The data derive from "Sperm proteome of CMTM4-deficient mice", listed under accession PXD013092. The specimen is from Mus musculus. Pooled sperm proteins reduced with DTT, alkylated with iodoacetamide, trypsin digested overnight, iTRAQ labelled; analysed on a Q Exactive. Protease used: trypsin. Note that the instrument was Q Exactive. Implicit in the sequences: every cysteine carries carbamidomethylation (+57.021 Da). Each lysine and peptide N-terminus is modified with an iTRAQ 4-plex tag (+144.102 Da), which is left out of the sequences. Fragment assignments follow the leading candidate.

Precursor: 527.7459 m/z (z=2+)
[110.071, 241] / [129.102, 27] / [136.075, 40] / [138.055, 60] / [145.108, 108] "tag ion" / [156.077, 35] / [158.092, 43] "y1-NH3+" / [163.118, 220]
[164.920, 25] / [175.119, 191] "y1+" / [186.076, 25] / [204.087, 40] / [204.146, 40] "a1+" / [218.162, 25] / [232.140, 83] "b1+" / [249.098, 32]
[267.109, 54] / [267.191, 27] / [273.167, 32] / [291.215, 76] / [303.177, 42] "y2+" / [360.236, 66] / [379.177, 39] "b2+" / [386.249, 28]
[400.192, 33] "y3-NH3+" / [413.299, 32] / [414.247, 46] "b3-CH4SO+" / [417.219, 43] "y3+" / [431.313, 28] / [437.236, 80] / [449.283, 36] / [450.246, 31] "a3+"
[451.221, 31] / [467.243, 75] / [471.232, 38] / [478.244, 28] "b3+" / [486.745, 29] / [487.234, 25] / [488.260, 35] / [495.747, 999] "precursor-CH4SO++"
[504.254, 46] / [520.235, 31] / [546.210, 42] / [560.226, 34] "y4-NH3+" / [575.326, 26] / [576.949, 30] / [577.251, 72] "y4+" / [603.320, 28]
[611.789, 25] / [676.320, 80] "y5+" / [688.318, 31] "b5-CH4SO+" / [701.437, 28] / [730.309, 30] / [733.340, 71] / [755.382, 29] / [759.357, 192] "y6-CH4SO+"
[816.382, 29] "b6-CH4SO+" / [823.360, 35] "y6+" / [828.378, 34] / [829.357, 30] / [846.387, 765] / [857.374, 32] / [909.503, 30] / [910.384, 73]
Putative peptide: SM[+15.9949]VCNQR
Estimated confidence: 99%
Modified residues: oxidation on M2
Elemental formula: C37[13C]3H71N14[15N]O14S2
Theoretical neutral mass: 1053.4817 Da
Precursor error: -4.3 ppm
Cleavages seen: 6 of 6
From protein: Ly6/PLAUR domain-containing protein 4 (Lypd4, Q8BVP6)
Species: Mus musculus